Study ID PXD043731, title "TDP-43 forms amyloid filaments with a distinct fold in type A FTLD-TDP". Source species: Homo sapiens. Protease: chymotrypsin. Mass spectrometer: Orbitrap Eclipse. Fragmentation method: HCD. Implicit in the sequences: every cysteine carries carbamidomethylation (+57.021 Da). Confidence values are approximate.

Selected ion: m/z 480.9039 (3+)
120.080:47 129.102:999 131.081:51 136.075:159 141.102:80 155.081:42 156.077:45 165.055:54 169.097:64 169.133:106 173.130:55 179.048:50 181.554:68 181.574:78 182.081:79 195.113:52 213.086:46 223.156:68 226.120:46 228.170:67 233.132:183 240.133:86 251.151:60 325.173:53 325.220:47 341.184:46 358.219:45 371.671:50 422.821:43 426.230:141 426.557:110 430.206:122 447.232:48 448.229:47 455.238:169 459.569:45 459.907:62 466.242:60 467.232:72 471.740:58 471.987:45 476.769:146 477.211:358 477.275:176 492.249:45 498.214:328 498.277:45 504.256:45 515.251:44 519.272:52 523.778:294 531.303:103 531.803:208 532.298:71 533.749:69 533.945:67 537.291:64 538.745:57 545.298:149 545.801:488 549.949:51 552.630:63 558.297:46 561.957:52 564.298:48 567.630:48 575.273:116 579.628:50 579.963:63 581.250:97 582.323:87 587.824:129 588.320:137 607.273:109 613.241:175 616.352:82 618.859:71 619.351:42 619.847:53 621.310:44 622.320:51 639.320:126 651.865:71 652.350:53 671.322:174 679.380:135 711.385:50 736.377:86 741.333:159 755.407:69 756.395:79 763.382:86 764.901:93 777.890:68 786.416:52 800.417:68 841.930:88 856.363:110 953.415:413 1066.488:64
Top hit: VKM(+15.99)LPDKDCRY
P(correct): 99%
Modifications: oxidation on M3 | Chemical formula: C61H101N17O19S2 | Theoretical neutral mass: 1439.6901 Da | Backbone bonds with an ion: 9 of 10 | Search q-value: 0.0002 | Measured neutral mass: 1439.690 Da
Annotated peaks:
  136.075 imm. Y
  182.081 y1
  228.170 b2
  341.184 internal-PDK
  459.569 precursor-CH4SO+++
  459.907 precursor-CH4SO+++ M+1
  477.211 y7++
  498.214 y3
  533.749 y8++
  575.273 y9-CH4SO++
  607.273 y9++
  613.241 y4
  621.310 b10-H2O++
  639.320 y10-CH4SO++
  671.322 y10++
  741.333 y5
  856.363 y6
  953.415 y7
  1066.488 y8